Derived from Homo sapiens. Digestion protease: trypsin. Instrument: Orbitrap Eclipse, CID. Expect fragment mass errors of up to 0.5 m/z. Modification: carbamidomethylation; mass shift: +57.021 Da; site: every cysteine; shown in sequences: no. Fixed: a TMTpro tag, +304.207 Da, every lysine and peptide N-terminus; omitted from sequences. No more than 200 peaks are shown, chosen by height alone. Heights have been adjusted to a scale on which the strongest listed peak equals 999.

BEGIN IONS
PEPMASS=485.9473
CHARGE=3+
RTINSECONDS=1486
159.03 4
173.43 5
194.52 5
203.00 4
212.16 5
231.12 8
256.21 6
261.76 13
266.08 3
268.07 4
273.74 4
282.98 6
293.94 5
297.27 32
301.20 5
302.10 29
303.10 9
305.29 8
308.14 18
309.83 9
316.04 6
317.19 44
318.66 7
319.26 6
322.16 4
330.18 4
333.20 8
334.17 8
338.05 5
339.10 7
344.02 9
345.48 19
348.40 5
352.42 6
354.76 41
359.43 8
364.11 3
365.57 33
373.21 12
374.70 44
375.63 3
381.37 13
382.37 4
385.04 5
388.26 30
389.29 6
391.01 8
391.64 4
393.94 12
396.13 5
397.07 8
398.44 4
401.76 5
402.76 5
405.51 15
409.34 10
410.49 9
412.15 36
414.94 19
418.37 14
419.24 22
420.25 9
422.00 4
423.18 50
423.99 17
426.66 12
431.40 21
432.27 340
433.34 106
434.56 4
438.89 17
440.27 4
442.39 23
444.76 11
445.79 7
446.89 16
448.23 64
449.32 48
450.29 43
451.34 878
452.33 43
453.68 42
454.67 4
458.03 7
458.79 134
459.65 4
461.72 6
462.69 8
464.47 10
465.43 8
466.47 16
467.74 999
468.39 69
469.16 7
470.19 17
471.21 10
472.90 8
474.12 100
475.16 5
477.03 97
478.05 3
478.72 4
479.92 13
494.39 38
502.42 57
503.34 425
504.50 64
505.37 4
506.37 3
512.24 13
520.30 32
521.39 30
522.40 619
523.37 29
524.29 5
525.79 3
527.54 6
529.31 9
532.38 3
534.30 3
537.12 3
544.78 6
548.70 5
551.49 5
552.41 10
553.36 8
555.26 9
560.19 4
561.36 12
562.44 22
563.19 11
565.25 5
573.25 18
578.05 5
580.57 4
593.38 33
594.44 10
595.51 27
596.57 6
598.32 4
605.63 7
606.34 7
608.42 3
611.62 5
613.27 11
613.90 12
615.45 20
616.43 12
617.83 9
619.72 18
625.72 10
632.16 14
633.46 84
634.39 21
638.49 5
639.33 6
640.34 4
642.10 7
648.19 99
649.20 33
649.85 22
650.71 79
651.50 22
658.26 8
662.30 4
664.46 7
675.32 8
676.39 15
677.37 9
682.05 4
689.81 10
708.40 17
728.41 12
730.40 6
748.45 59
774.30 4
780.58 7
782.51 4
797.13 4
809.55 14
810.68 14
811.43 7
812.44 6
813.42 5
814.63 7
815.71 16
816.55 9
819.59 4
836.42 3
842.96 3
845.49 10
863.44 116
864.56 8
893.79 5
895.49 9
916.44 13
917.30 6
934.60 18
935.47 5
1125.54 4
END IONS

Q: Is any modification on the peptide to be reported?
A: No modification to report.

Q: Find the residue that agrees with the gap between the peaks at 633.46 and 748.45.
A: The match is aspartate (D): gap 114.99, residue mass 115.03.

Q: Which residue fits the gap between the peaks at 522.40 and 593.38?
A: The spacing comes out at 70.98. That corresponds to alanine (A), residue mass 71.04.

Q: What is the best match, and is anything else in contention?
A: QSLDDAAK, 0.99

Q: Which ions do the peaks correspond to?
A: b6++ (467.74) | y1 (451.34) | y2 (522.40) | b5++ (432.27) | b6-H2O++ (458.79) | b5 (863.44) | b3 (633.46) | b4 (748.45) | b2-H2O (502.42) | b4++ (374.70) | y1 13C (452.33) | y4++ (354.76) | b7-H2O++ (494.39) | y3 (593.38) | b2 (520.30) | y3++ (297.27) | y2 13C (523.37) | b3 13C (634.39) | b3-H2O (615.45) | y3 13C (594.44) | b5 13C (864.56)